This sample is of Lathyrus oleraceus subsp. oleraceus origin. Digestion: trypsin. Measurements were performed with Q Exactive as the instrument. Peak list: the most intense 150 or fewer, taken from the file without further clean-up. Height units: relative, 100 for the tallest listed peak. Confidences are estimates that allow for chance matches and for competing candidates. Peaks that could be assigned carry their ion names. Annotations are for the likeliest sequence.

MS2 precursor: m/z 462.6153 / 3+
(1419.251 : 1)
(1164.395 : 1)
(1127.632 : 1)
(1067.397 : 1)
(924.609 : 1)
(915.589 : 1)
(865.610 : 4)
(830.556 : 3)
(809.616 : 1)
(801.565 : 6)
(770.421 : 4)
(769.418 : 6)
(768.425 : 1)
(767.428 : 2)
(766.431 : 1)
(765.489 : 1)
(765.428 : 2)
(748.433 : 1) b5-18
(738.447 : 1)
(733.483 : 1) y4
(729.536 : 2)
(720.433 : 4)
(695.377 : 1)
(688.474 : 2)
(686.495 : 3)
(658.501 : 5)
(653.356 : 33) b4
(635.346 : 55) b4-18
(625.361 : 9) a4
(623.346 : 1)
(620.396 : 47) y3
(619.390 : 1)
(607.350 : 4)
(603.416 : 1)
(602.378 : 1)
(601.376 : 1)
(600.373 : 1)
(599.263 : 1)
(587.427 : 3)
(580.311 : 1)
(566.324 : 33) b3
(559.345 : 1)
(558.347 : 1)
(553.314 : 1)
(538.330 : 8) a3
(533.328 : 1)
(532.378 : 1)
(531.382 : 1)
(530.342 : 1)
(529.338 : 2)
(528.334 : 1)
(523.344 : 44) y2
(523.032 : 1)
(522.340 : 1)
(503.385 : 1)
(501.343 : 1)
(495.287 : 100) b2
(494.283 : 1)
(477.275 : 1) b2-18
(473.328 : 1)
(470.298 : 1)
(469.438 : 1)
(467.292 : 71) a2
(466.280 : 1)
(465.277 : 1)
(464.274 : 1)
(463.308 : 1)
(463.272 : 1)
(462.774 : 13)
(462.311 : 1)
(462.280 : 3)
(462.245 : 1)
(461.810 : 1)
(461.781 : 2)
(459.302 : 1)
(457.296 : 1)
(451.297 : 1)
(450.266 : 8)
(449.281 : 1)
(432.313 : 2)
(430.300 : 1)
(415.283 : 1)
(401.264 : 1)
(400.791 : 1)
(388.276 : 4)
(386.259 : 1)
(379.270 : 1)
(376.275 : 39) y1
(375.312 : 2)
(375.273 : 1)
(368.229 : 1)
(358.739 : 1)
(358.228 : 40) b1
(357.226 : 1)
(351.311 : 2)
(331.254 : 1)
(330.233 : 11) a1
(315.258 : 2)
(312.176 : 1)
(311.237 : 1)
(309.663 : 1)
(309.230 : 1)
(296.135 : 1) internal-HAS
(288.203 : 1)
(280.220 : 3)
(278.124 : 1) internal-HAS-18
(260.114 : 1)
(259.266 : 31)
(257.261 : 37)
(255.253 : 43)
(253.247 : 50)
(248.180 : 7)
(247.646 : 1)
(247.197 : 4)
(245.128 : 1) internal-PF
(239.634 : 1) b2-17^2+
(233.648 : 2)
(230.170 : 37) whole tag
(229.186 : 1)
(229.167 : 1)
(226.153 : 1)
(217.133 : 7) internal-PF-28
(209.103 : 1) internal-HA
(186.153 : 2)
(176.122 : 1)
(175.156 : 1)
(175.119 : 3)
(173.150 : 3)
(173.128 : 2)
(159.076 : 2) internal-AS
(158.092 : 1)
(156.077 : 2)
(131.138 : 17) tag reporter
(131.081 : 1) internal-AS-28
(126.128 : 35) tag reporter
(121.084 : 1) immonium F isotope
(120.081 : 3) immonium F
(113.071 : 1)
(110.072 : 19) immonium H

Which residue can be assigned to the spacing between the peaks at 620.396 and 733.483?
The peaks are 113.087 apart, matching leucine or isoleucine (L/I) with residue mass 113.084.

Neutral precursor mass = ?
1384.824 Da [(m/z − 1.00728) × 3].

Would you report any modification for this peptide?
Yes, namely a TMT 6/10/11-plex tag on the N-terminus and a TMT 6/10/11-plex tag on K8.

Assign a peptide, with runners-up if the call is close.
* (tmt)-QHASIPFK(tmt) (almost certain)

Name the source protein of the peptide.
Protein disulfide-isomerase (KIW84_057702, A0A9D4X3V5, Pisum sativum), residues 523 to 530.

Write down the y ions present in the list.
y1, y2, y3 and y4.